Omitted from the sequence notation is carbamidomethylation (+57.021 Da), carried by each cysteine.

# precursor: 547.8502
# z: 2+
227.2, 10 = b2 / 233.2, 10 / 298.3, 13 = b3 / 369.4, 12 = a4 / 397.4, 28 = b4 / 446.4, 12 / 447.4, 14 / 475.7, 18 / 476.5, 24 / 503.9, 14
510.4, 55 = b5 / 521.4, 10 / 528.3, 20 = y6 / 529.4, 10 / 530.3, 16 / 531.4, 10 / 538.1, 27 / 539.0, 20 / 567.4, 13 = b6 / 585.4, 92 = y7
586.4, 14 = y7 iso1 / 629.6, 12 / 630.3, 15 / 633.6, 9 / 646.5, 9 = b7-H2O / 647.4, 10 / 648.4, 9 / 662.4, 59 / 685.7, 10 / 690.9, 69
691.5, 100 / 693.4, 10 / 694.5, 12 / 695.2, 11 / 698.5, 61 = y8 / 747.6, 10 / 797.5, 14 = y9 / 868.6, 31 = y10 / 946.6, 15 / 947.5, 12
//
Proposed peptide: LLAVIGPVGAGK
Confidence: 90%
Also possible: none
Modifications: none
Formula: C51H91N13O13
Monoisotopic mass: 1093.6859 Da
Error: -0.1 ppm
Matched intensity: 40%
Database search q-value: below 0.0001
Stretches of unproven order: P7-K12

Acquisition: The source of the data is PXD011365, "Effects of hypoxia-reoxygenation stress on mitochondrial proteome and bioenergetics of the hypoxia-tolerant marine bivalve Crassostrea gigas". The specimen is from Magallana gigas. Sample details: material: gill mitochondria; extract: phosphoprotein-enriched mitochondrial proteins. Digestion protease: trypsin. Fragment tolerance: 0.5 m/z.